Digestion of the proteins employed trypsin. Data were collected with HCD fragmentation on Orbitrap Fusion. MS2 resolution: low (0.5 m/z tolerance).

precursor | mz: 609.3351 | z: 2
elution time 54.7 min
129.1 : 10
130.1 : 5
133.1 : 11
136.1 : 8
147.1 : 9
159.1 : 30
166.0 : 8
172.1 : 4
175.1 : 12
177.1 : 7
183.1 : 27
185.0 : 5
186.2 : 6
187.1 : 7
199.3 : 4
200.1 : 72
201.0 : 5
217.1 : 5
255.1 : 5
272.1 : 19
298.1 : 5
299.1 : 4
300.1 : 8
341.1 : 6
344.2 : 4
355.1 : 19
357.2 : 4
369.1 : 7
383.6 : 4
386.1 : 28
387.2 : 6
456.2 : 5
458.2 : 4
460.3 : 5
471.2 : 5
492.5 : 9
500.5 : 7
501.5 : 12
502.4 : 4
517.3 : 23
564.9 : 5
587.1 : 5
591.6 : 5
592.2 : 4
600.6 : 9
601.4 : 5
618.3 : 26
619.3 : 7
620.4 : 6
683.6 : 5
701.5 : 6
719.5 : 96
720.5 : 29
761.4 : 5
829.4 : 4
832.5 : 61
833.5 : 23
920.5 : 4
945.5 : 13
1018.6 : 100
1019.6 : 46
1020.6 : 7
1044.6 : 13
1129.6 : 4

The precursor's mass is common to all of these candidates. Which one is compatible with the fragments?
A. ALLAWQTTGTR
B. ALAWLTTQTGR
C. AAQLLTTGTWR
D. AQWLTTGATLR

Best fit: D

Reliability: 0.99
Explained peaks: 159.1 Imm-W; 172.1 a2; 175.1 y1; 183.1 b2-NH3; 200.1 b2; 369.1 b3-NH3; 386.1 b3; 387.2 b3 isotope; 460.3 y4; 471.2 a4; 517.3 y5; 600.6 precursor-H2O 2+; 618.3 y6; 619.3 y6 isotope; 719.5 y7; 720.5 y7 isotope; 829.4 b8; 832.5 y8; 833.5 y8 isotope; 1018.6 y9; 1019.6 y9 isotope; 1129.6 y10-NH3